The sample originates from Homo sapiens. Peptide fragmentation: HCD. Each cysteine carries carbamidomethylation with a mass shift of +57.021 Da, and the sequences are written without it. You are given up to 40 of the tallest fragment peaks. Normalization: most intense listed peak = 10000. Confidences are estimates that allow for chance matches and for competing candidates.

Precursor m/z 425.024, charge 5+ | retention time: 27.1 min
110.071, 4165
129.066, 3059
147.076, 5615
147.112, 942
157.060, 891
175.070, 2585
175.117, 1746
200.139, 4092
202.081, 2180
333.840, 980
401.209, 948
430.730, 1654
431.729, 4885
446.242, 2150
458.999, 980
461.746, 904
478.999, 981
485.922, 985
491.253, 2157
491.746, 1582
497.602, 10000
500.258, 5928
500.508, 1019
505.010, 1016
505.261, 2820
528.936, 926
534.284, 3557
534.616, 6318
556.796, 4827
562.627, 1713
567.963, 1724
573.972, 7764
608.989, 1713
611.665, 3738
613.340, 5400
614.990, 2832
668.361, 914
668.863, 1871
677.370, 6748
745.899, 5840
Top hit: SSNLTQHQLLHTGERPFR (almost certain, 99%)
Mods: none; Elemental formula: C91H145N31O28; Theoretical neutral mass: 2120.0875 Da; Matched intensity: 66%; Backbone bonds with an ion: 10 of 17; Order not shown by the fragments: T5-Q6, T12-F17
Explained peaks: 110.071: H immonium, 147.076: a2+, 157.060: b2-H2O+, 175.070: b2+, 175.117: y1+, 202.081: internal SN, 333.840: y8+++, 431.729: y7++, 491.253: y8-H2O++, 491.746: y8-NH3++, 497.602: y12+++, 500.258: y8++, 556.796: y9++, 573.972: y14+++, 611.665: y15+++, 613.340: y10++, 668.361: y11-H2O++, 668.863: y11-NH3++, 677.370: y11++, 745.899: y12++